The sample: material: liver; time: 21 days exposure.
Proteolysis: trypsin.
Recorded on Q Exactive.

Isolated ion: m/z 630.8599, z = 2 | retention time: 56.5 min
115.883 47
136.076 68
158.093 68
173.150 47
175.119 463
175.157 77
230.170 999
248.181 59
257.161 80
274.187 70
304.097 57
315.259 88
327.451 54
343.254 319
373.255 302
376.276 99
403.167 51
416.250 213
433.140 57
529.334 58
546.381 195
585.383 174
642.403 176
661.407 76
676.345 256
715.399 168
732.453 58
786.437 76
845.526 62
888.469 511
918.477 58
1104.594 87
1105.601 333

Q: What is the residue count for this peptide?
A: 9 amino acid residues.

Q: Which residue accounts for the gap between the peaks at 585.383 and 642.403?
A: Measured gap 57.020 versus residue mass 57.021: a match to glycine (G).

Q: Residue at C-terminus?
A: R, arginine.

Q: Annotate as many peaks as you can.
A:
| m/z | ion |
|---|---|
| 175.119 | y1 |
| 274.187 | y2 |
| 373.255 | y3 |
| 676.345 | y6 |
| 918.477 | y8 |
| 343.254 | b1 |
| 585.383 | b3 |
| 642.403 | b4 |
| 888.469 | b6 |
| 158.093 | y1-NH3 |
| 257.161 | y2-NH3 |
| 315.259 | a1 |
| 304.097 | GMD internal |
| 403.167 | GMDV internal |
| 433.140 | EGMD internal |
| 230.170 | intact tag |

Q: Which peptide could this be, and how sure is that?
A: (tmt)-ILEGMDVVR [confident]
Likely also present: (tmt)-WLADAVK(tmt), charge 2, m/z 630.89; its peaks: y1 376.276, b2 529.334, y3 546.381, y4 661.407, b4 715.399, b5 786.437, y6 845.526